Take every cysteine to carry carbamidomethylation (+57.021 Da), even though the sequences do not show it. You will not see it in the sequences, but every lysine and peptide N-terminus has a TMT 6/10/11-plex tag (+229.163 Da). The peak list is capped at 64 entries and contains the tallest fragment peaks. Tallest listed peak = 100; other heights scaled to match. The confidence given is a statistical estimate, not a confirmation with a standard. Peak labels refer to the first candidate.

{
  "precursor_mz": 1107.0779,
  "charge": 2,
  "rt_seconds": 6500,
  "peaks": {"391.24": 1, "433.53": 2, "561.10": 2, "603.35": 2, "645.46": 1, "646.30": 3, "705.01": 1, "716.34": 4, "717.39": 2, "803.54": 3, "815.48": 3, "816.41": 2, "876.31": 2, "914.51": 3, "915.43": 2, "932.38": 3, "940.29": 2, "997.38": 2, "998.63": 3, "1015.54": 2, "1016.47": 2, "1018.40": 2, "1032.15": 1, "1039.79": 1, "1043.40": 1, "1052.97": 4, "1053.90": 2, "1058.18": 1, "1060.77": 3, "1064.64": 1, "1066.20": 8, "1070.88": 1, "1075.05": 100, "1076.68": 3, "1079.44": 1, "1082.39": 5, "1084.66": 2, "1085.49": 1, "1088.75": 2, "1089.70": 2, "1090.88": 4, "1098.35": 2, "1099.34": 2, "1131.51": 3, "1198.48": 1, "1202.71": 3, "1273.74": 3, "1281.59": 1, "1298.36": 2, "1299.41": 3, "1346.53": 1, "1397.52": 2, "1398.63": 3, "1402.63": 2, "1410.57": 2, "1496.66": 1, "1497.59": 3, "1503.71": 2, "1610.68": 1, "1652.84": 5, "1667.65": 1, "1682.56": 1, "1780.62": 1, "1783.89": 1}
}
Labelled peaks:
  603.35 y4
  716.34 y5 +L
  803.54 y6 +S
  932.38 y7 +E
  1060.77 y8 +Q
  1131.51 y9 +A
  1202.71 y10 +A
  1273.74 y11 +A
  1082.39 b8
  1497.59 b12
  914.51 y7-H2O
  717.39 y5 isotope
Plausible peptides:
  GFM[Oxidation]ETEAAAQESLGLGK [0.99]
Theoretical neutral mass: 2212.1451 Da; Precursor error: -1.8 ppm; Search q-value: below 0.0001; From protein: Liprin-alpha-2 (Ppfia2, Q8BSS9); Taxon: Mus musculus; Order not fixed by the main ion series: G1-E6, G14-K17

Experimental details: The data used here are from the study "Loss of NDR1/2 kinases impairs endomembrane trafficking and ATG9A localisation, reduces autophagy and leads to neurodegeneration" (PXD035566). The sample material stems from Mus musculus. Experimental condition: strain: C57BL/6J background; material: hippocampus; time: postnatal day 20; extract: total proteome (phospho-enrichment flow-through), high-pH reversed-phase fraction; tmt mix: 5 control and 5 Ndr1/2 double knockout hippocampi; fraction: high-pH fraction 4. Cleaved with trypsin. Tandem mass spectra were obtained on Orbitrap Eclipse by means of CID fragmentation. Fragment masses are of low resolution, good to about 0.5 m/z.